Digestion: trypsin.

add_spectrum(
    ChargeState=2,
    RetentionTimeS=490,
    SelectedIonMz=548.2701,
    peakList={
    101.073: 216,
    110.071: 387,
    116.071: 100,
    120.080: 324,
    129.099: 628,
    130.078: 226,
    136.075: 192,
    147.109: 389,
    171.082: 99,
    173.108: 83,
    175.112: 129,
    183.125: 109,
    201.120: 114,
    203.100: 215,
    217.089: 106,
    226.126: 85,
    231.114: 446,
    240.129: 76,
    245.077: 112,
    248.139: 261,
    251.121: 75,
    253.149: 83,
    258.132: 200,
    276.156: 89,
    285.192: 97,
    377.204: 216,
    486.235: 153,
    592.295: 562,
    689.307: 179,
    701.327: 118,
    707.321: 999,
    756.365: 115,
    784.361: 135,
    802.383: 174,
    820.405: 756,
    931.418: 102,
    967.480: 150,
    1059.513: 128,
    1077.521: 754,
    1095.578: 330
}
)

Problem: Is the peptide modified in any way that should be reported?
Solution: Nope.

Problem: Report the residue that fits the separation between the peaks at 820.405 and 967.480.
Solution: The step is 147.075; phenylalanine (F) has residue mass 147.068 and matches it.

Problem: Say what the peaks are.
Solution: [(276.156, "y2 +EK"), (377.204, "y3 +T"), (592.295, "y5 +SQ"), (707.321, "y6 +D"), (820.405, "y7 +L"), (967.480, "y8 +F"), (689.307, "y6-H2O"), (486.235, "b4-H2O"), (701.327, "b6-H2O"), (931.418, "b8-H2O"), (248.139, "a2"), (120.080, "imm. F")]

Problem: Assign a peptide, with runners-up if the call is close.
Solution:
- QFLDSQTEK - 0.99